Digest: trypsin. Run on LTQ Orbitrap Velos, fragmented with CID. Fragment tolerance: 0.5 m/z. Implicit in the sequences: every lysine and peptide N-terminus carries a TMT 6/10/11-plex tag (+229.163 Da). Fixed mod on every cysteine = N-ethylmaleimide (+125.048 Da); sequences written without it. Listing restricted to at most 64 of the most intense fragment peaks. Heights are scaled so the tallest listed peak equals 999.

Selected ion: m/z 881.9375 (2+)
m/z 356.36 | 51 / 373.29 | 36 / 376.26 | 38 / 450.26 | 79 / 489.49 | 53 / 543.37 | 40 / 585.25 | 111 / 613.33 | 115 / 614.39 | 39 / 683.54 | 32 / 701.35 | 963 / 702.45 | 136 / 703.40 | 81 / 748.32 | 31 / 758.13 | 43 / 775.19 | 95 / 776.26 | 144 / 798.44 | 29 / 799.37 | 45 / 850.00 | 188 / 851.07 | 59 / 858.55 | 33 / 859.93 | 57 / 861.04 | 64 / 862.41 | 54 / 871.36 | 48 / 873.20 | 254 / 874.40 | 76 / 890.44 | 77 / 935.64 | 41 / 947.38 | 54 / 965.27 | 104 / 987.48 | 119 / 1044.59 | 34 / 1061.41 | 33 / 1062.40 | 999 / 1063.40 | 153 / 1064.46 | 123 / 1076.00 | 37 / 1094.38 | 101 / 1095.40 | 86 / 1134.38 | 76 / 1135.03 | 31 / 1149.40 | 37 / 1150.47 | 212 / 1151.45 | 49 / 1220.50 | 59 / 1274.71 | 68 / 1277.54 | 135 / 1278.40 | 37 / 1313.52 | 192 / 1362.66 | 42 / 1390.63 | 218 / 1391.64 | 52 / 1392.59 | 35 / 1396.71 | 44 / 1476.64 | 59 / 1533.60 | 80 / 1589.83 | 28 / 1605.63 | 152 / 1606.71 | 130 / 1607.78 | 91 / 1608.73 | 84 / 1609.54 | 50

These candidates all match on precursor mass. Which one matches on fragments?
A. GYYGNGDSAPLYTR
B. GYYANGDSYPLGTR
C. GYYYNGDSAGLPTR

It's C: GYYYNGDSAGLPTR.

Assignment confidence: confident
Fragment ions:
* 373.29 = y3 +PTR
* 543.37 = y5 +GL
* 701.35 = y7 +SA
* 987.48 = y10 +NGD
* 1150.47 = y11 +Y
* 1313.52 = y12 +Y
* 1476.64 = y13 +Y
* 450.26 = b2 +GY
* 613.33 = b3 +Y
* 776.26 = b4 +Y
* 890.44 = b5 +N
* 947.38 = b6 +G
* 1062.40 = b7 +D
* 1149.40 = b8 +S
* 1220.50 = b9 +A
* 1277.54 = b10 +G
* 1390.63 = b11 +L
* 798.44 = y8-18
* 799.37 = y8-17
* 585.25 = a3
* 748.32 = a4
* 862.41 = a5
* 1362.66 = a11
* 702.45 = y7+i
* 1063.40 = b7+i
* 1151.45 = y11+i
* 1278.40 = b10+i
* 1391.64 = b11+i